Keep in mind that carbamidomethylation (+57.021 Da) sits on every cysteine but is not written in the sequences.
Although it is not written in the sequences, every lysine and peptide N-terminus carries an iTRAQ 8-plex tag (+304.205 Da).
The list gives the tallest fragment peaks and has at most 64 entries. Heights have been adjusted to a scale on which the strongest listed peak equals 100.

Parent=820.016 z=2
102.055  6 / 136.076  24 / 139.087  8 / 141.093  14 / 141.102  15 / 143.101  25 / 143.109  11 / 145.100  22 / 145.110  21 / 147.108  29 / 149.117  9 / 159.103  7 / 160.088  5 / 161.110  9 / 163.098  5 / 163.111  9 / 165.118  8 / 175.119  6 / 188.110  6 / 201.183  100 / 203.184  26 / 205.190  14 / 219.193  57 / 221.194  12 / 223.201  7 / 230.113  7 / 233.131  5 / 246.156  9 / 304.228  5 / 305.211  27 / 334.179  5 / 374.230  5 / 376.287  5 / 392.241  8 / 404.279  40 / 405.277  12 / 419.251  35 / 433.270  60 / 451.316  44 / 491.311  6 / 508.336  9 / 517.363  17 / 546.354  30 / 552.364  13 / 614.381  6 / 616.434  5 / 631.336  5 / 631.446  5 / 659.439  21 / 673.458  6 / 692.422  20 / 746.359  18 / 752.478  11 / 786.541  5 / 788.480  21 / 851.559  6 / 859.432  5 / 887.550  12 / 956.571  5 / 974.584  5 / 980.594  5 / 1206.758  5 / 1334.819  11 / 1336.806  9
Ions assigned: y1 at 451.32 | y2 at 552.36 | y4 at 752.48 | y5 at 851.56 | y6 at 980.59 | y8 at 1206.76 | b1 at 433.27 | b2 at 546.35 | b3 at 659.44 | b4 at 788.48 | b5 at 887.55 | b6 at 974.58 | b6-H2O at 956.57 | a1 at 405.28 | a3 at 631.45 | imm. E at 102.06 | cleaved tag at 305.21
Leading candidate: QLIEVSLTK - 99%
Share of listed intensity explained: 29% | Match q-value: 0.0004 | From protein: Small ribosomal subunit protein uS5 (rpsE, B0JHY7) | Location: 76-84 | Protein's organism: Microcystis aeruginosa | Measured neutral mass: 1638.017 Da

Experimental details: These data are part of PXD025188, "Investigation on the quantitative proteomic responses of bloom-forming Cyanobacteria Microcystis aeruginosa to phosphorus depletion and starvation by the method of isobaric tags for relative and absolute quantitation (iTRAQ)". Taxonomy: Microcystis aeruginosa. The proteins were cleaved with trypsin. Mass spectrometer Q Exactive HF, fragmentation HCD.